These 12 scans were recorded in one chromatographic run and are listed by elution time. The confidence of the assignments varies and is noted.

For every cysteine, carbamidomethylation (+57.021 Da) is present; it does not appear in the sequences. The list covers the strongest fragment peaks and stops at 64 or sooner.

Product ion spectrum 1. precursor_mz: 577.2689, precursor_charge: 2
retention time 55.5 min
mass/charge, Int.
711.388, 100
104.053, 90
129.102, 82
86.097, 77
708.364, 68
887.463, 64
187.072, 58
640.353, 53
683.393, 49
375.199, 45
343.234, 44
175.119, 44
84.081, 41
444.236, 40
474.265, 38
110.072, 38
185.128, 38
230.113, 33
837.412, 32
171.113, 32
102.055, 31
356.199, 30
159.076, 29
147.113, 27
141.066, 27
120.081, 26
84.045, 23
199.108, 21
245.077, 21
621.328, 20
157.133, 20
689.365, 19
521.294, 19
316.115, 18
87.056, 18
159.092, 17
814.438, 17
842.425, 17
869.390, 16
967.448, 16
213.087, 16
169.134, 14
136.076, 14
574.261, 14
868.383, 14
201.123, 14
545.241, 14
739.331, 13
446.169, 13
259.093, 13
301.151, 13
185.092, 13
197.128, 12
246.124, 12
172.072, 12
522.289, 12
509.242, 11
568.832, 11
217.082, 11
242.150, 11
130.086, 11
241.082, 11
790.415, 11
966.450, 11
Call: ADEESFVAER with an M+1 precursor
P(correct): 90%
Organism: Nematostella vectensis
Ion assignments:
ion	m/z
imm E-H2O	84.05
imm E	102.06
imm F	120.08
a2	159.08
y1	175.12
b2	187.07
b3	316.12
y3	375.20
y4	474.27
y5	621.33
y6	708.36
y7	837.41
y8	966.45
y8 isotope	967.45

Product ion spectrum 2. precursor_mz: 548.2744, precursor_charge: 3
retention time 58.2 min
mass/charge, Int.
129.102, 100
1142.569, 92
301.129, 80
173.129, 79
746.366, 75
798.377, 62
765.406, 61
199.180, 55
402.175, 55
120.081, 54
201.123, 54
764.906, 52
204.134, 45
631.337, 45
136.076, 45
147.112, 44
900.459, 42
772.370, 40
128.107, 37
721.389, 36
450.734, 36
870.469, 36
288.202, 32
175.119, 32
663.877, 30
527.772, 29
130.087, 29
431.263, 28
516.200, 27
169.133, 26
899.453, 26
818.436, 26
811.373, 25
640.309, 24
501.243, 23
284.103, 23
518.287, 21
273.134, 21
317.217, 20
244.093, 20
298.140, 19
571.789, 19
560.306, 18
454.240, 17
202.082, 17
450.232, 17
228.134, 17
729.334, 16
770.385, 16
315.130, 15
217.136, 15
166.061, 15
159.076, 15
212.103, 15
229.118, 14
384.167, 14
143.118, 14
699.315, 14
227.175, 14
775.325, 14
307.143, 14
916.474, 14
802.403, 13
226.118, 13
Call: unknown

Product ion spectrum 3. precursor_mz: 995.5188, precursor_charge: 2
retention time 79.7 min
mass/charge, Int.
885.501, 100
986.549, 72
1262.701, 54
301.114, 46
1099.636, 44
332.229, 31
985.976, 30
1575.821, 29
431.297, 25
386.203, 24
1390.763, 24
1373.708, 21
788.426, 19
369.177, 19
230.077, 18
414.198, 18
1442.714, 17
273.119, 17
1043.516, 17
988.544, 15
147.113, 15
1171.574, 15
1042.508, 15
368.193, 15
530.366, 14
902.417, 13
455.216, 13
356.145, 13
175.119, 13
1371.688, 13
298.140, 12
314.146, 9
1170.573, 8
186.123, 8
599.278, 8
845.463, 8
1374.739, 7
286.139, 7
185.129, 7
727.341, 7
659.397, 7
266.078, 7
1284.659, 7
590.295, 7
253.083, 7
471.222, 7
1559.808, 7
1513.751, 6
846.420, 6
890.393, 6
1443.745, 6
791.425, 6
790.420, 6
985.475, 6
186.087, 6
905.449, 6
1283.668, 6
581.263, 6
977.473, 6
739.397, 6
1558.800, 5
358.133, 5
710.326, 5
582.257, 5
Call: GGDALGQQYLTPEEVVGKK with an M+1 precursor
P(correct): 99%
Organism: Nematostella vectensis
Ion assignments:
ion	m/z
y1	147.11
AL internal	185.13
GQ internal	186.09
GK internal	186.12
b3	230.08
a4	273.12
b4	301.11
GQQ internal	314.15
y3	332.23
PEE internal	356.15
a5	386.20
b5	414.20
y4	431.30
PEEV internal	455.22
b6	471.22
y5	530.37
b7-H2O	581.26
b7-NH3	582.26
b7	599.28
b8	727.34
y14++	788.43
y8	885.50
b9	890.39
b10-H2O	985.48
y9	986.55
y10	1099.64
y11	1262.70
y12	1390.76
y14-NH3	1558.80
y14-NH3 isotope	1559.81
y14	1575.82

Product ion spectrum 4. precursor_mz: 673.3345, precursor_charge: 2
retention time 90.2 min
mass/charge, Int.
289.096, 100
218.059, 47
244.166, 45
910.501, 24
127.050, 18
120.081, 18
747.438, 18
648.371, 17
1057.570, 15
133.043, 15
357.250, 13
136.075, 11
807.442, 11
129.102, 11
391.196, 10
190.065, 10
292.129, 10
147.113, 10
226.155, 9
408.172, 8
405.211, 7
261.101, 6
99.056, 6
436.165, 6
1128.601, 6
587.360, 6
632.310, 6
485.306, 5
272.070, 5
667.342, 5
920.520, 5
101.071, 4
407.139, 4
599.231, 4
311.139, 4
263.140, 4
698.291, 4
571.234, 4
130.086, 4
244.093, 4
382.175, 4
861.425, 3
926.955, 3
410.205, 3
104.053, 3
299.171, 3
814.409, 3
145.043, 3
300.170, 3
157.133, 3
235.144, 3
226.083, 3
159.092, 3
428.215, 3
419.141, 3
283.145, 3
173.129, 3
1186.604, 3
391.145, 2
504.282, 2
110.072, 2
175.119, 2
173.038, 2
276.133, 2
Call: CGAFYVYQLPK
P(correct): 99%
Cleavage: one end was not made by the enzyme
Ion assignments:
ion	m/z
imm Q	101.07
imm F	120.08
y1-H2O	129.10
y1-NH3	130.09
a1	133.04
imm Y	136.08
y1	147.11
a2	190.07
b2	218.06
y2-H2O	226.16
YV-CO internal	235.14
y2	244.17
a3	261.10
YV internal	263.14
GAF internal	276.13
FY-CO internal	283.15
b3	289.10
YQ internal	292.13
FY internal	311.14
y3	357.25
AFY internal	382.18
VYQ internal	391.20
YQL internal	405.21
a4	408.17
FYV internal	410.21
b4	436.17
y4	485.31
VYQL internal	504.28
a5	571.23
b5	599.23
y5	648.37
b6	698.29
y6	747.44
y7	910.50
y8	1057.57
y9	1128.60

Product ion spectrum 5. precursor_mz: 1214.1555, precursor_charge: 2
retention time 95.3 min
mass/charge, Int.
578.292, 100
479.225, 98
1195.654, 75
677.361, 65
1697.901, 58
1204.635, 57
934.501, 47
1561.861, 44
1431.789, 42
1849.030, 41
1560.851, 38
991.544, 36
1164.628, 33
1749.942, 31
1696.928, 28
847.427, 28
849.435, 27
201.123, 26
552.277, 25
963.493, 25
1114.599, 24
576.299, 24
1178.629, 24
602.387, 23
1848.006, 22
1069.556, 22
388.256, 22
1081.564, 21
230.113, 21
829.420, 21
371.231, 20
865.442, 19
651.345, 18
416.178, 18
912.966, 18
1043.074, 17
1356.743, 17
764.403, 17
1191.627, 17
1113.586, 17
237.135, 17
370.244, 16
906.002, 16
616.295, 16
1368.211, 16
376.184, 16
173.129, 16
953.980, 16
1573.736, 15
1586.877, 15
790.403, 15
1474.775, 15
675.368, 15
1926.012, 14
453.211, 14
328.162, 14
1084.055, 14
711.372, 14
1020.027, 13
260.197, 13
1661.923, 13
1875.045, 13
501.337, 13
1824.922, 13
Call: TVTQADLPKDFKFPLNTNTFK with an M+2 precursor
P(correct): 55%
Ion assignments:
ion	m/z
a2	173.13
b2	201.12
b6	616.30
b7-H2O	711.37
y8	934.50
b10	1069.56
y9	1081.56
precursor-NH3++	1204.64
y11	1356.74
b13-NH3	1474.78
y14	1696.93

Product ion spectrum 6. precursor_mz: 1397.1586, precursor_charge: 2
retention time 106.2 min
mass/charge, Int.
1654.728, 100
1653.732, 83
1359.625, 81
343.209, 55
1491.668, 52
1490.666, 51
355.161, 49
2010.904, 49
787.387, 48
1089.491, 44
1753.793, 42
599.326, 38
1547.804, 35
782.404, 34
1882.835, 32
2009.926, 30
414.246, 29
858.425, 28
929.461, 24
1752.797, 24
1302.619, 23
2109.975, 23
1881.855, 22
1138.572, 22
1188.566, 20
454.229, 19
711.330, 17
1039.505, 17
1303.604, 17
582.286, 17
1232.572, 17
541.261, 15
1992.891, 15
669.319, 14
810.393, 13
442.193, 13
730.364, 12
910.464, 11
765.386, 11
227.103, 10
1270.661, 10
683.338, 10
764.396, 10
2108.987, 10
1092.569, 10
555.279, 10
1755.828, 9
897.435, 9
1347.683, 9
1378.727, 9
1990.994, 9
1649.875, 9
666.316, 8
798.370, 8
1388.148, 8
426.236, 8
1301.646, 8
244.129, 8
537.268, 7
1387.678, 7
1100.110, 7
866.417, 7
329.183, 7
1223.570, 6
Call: AGISPEQVQEVYMGNVCAAGMGQAPAR with an M+2 precursor
P(correct): 99%
Organism: Nematostella vectensis
Ion assignments:
ion	m/z
PE internal	227.10
b4	329.18
y3	343.21
PEQ internal	355.16
y4	414.25
b5	426.24
SPEQ internal	442.19
PEQV internal	454.23
b6-H2O	537.27
b6	555.28
PEQVQ internal	582.29
y6	599.33
b7-NH3	666.32
b7	683.34
PEQVQE internal	711.33
y7	730.36
b8-H2O	764.40
b8-NH3	765.39
b8	782.40
y8	787.39
y9	858.43
b9	910.46
y10	929.46
b10	1039.51
y11	1089.49
b11	1138.57
y12	1188.57
y23-NH3++	1223.57
b12	1301.65
y13	1302.62
y14	1359.63
y15	1490.67
y15 isotope	1491.67
y16	1653.73
y16 isotope	1654.73
y17	1752.80
y17 isotope	1753.79
y18	1881.86
y19-NH3	1992.89
y19	2009.93
y20	2108.99
y20 isotope	2109.98

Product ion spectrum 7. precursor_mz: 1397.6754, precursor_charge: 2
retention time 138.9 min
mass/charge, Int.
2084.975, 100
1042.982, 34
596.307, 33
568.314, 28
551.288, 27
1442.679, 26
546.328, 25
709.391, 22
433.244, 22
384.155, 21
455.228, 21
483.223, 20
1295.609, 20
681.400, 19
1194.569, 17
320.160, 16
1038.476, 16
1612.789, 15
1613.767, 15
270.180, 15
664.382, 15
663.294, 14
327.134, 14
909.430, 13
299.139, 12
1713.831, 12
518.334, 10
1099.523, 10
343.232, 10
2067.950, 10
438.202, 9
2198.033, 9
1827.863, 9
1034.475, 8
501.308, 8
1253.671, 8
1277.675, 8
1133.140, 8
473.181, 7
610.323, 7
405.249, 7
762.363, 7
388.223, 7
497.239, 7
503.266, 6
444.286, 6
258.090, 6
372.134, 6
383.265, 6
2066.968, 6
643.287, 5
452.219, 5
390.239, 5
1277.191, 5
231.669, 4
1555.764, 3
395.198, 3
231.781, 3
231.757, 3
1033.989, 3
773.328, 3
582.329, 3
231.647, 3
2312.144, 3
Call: YYGVLLPCNTGLFTGVEFVCCPVK with an M+1 precursor
P(correct): 99%
Organism: Nematostella vectensis
Ion assignments:
ion	m/z
PC internal	258.09
GVL internal	270.18
a2	299.14
YGV internal	320.16
b2	327.13
y3	343.23
PCN internal	372.13
GVLL internal	383.27
b3	384.16
YGVL internal	433.24
a4	455.23
PCNT internal	473.18
b4	483.22
y4	503.27
a5	568.31
b5	596.31
PCNTGL internal	643.29
y5	663.29
a6	681.40
b6	709.39
y6	762.36
y7	909.43
y18-NH3++	1034.48
y8	1038.48
y18++	1042.98
y19++	1099.52
y10	1194.57
y11	1295.61
y12	1442.68
y13	1555.76
y14	1612.79
y15	1713.83
y16	1827.86
y18	2084.98
y19	2198.03

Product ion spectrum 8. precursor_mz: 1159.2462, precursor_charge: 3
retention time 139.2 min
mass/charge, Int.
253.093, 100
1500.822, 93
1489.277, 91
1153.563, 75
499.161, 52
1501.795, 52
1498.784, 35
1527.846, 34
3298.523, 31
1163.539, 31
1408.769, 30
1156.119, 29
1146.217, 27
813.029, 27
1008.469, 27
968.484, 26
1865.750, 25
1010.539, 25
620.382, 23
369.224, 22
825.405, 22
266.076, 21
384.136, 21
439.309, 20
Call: DHMDPSIFTVLTCQSNKPGTAIADFVIFPPR with an M+1 precursor
P(correct): 35%
Close rivals: DHMDPSIFTVLTCQSN(deam)KPGTAIADFVIFPPR, probability 15%; DHMDPSIFTVLTCQ(deam)SNKPGTAIADFVIFPPR, probability 5%
Either deamidation, or the instrument picked a heavier isotope.
Ion assignments, assuming the first:
ion	m/z
b2	253.09
y3	369.22
b3	384.14
b4	499.16
y14	1500.82

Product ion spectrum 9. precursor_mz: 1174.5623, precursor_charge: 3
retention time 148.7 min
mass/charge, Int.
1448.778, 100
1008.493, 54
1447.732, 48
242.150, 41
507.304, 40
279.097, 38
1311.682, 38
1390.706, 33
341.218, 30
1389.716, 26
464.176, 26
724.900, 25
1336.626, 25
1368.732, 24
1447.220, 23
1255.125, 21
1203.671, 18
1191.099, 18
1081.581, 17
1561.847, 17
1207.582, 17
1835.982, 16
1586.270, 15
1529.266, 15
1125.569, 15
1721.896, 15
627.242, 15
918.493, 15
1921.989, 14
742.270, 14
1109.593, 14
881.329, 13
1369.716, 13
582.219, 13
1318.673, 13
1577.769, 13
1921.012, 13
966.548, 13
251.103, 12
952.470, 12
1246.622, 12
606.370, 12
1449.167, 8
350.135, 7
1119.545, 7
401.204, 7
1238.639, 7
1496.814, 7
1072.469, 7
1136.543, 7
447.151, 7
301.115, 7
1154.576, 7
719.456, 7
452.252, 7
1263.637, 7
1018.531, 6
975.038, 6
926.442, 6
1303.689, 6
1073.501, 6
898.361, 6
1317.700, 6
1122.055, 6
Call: YDANYDGVIQMSELAQCLPLEENFLVGFRK with an M+2 precursor
P(correct): 90%
Organism: Nematostella vectensis
Ion assignments:
ion	m/z
IQ internal	242.15
a2	251.10
b2	279.10
DAN internal	301.12
VIQ internal	341.22
b3	350.14
SELA internal	401.20
b4-NH3	447.15
b4	464.18
y4	507.30
y5	606.37
b5	627.24
y6	719.46
y12++	724.90
b6	742.27
b8-NH3	881.33
b8	898.36
y9	1109.59
y29+++	1119.55
y19++	1125.57
y20++	1191.10
y10	1238.64
y21-NH3++	1246.62
y21++	1255.13
y22++	1311.68
y24++	1389.72
y25++	1447.22
y25++ isotope	1447.73
y12	1448.78
y13	1561.85
y14	1721.90
y16	1921.01

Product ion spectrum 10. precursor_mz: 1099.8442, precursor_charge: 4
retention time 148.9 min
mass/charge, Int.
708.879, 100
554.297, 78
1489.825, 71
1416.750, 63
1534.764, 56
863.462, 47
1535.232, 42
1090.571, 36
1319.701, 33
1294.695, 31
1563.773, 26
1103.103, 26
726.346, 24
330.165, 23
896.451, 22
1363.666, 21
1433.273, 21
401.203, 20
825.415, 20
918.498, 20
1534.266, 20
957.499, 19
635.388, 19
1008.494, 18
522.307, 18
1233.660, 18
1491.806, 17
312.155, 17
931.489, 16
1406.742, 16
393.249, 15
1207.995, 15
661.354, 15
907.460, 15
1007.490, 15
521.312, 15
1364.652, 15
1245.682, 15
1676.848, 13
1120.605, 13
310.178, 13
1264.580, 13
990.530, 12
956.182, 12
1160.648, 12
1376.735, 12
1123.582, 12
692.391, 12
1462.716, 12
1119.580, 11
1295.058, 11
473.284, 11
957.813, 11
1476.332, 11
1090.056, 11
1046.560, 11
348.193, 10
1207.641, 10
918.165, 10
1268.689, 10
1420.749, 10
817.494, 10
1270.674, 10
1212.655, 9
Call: IDTLAFLGSILSQHSPQVFHPHVQVLLPPVVQAVGDPFYK with an M+2 precursor
P(correct): 85%
Organism: Nematostella vectensis
Ion assignments:
ion	m/z
y2	310.18
b3-H2O	312.16
b3	330.17
PPVV internal	393.25
DTLA internal	401.20
PPVVQ internal	521.31
y4	554.30
b6	661.35
y13++	708.88
y6	726.35
y7	825.42
y8	896.45
b25+++	918.17
b9	918.50
y9-NH3	1007.49
y9-NH3 isotope	1008.49
y10	1123.58
y33+++	1207.64
y12	1319.70
b25++	1376.74
y13	1416.75
b26++	1433.27
b27++	1489.83

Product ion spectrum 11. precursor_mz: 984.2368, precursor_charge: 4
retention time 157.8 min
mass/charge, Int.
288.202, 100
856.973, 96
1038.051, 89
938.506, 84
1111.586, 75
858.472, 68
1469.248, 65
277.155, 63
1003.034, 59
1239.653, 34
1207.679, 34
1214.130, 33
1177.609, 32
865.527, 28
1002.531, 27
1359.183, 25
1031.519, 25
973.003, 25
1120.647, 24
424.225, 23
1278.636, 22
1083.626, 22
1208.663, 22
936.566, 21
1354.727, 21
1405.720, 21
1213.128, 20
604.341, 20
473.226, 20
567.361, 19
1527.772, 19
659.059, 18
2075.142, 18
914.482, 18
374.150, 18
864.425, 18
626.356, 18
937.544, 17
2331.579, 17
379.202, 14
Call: ACAAVGQGGLMSLYEAMFAQYGLTCGQILLTRPDLR with an M+2 precursor
P(correct): 50%
Close rivals: ACAAVGQ(deam)GGLMSLYEAMFAQYGLTCGQILLTRPDLR with an M+1 precursor, probability 10%
Either deamidation, or the instrument picked a heavier isotope.
Ion assignments, assuming the first:
ion	m/z
y2	288.20
b4	374.15
b5	473.23
y15++	856.97
y16++	938.51
y17++	1002.53
y17++ isotope	1003.03
y18++	1038.05
y19++	1111.59

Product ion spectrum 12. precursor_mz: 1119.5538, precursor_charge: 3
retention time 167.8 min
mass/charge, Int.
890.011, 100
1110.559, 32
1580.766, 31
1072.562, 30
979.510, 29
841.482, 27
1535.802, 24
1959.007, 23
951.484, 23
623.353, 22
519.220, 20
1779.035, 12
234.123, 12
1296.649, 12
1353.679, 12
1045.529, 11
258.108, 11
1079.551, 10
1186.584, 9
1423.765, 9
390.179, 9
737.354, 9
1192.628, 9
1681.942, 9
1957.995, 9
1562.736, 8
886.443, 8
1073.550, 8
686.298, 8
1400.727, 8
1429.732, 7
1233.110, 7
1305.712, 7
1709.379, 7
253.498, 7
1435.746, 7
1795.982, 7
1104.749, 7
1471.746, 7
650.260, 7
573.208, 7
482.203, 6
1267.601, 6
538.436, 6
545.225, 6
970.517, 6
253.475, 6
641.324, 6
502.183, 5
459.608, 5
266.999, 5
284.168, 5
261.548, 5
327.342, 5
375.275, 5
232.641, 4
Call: NFQEMLENLFMPLFEATINPQSHPELHK with an M+2 precursor
P(correct): 85%
Organism: Nematostella vectensis
Ion assignments:
ion	m/z
a2	234.12
y2	284.17
b3	390.18
b4-NH3	502.18
b4	519.22
y5	623.35
b5	650.26
y17-H2O++	970.52
y17++	979.51
y9	1072.56
y10	1186.58
y22++	1296.65
y12	1400.73
y13	1471.75
y17	1958.00
y17 isotope	1959.01

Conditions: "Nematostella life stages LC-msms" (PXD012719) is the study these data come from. The specimen is from Nematostella vectensis. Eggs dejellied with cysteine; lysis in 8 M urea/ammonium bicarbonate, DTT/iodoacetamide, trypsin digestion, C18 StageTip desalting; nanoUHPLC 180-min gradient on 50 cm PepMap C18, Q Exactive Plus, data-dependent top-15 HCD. Protease for the digest: trypsin. The fragments were produced by HCD.